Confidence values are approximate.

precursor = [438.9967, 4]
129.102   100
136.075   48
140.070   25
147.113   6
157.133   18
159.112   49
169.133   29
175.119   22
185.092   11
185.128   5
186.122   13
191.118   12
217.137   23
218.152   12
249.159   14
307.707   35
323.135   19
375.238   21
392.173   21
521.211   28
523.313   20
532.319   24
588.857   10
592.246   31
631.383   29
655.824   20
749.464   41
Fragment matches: 129.102 (y1-H2O); 749.464 (y7); 532.319 (y10^2); 375.238 (y7^2); 523.313 (y10-H2O^2); 218.152 (y2); 588.857 (y11^2); 147.113 (y1)
Sequences that fit:
* ETQFALEGKPAHIIAK	90%
Calculated mass: 1751.9570 Da | Error: +0.4 ppm | Share of listed intensity explained: 34% | Backbone bonds with an ion: 5 of 15 | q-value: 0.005 | From protein: Polyphosphate kinase (ppk, Q88CG4) | Protein positions: 558-573 | Species: Pseudomonas putida | Neutral mass: 1751.958 Da | Stretches of unproven order: E1-A5, E7-K9, P10-I14

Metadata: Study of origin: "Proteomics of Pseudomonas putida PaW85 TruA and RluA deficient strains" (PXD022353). organism=Pseudomonas putida KT2440. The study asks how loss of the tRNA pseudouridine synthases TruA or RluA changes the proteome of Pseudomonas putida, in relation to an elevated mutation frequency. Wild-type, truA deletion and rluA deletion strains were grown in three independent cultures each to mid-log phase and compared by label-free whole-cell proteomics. Recorded for this sample: strain: PaW85 (KT2440 isogenic); material: whole cells; genotype: truA deletion; medium: M9 glucose + casamino acids; time: mid-log phase. The enzyme used for digestion was trypsin. Run on LTQ Orbitrap XL.